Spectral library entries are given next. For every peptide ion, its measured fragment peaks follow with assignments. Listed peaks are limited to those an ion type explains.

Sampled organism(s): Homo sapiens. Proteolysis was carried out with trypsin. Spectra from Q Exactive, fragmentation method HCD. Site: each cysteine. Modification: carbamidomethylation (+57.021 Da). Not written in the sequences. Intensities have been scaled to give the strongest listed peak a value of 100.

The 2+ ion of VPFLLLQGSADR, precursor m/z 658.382
101.07/34 [Q immonium];
120.08/100 [F immonium];
169.13/36 [a2];
175.12/46 [y1];
197.13/45 [b2];
457.28/15 [b4];
471.30/25 [internal-PFLL];
505.24/38 [y5];
608.84/41 [y11++];
633.30/53 [y6];
746.39/73 [y7];
859.47/71 [y8];
972.56/54 [y9];
1119.64/48 [y10]
Confidence: 0.99